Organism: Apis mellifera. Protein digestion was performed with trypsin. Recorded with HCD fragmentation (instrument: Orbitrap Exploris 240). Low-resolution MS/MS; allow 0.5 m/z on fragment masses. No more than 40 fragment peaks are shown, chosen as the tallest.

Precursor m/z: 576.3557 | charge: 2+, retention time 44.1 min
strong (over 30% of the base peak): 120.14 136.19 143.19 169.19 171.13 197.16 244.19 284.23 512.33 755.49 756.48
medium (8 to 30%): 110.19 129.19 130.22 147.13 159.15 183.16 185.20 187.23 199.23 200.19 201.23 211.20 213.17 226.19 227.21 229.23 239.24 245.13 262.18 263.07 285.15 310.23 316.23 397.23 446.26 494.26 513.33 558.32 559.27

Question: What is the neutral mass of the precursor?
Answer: Applying (m/z − 1.00728) × 2 yields 1150.697 Da.

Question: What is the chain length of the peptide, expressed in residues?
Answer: Length: 11 residues.

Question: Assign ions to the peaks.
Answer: 147.13 = y1+; 244.19 = y2+; 446.26 = y4+; 559.27 = y5+; 755.49 = y7+; 171.13 = b2+; 284.23 = b3+; 397.23 = b4+; 494.26 = b5+; 129.19 = y1-H2O+; 226.19 = y2-H2O+; 143.19 = a2+; 756.48 = y7+ isotope

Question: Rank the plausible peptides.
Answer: GLLIPVLSDPK
Match probability: 0.99

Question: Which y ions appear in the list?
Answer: y1, y2, y4, y5 and y7.

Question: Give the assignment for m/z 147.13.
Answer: Identity of m/z 147.13: y1+ - the last residue (K), charge 1+.

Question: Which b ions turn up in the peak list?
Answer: b2, b3, b4 and b5.

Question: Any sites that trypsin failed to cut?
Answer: No site was missed.